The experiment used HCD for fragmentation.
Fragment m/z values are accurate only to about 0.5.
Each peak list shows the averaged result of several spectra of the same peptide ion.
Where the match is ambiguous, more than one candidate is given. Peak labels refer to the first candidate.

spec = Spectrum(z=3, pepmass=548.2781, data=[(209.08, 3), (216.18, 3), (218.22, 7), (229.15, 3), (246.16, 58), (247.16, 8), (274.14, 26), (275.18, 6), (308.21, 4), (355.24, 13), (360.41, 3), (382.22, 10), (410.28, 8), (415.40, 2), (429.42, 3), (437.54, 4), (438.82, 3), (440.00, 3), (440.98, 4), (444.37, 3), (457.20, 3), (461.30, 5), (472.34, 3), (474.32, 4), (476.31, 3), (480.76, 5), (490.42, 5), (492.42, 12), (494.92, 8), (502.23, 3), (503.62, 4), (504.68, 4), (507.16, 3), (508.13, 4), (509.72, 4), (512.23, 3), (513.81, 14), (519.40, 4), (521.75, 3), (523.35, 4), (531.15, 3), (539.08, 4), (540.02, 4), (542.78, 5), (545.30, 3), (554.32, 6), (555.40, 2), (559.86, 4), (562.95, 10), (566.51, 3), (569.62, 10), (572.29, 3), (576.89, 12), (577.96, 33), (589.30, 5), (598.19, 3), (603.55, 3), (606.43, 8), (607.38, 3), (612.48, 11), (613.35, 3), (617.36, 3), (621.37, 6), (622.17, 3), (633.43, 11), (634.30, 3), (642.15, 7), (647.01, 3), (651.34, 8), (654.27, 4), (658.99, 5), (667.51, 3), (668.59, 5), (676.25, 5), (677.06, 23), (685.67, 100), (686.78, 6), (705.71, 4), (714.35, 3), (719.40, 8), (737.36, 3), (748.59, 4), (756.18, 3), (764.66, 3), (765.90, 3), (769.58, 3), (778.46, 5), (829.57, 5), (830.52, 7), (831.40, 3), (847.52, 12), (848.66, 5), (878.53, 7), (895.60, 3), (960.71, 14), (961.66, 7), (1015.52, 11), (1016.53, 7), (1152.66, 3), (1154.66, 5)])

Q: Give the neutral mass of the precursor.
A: 1641.812 Da = 3 × (m/z − 1.00728).

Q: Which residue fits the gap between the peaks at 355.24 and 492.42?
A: The residue mass of histidine (H) is 137.06, which matches the gap of 137.18.

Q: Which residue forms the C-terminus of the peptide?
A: Lysine, i.e. K.

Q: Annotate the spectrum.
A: y12++ (685.67) | a2+ (246.16) | y10++ (577.96) | b2+ (274.14) | y8+ (960.71) | y3+ (355.24) | y4+ (492.42) | y7+ (847.52) | y6+ (719.40) | y5+ (606.43) | y2+ (218.22) | y8+ isotope (961.66) | y10+ (1154.66) | y7+ isotope (848.66) | y4-H2O+ (474.32) | y5+ isotope (607.38)

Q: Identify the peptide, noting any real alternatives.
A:
1. SWSQGHLQINHHAK | 0.99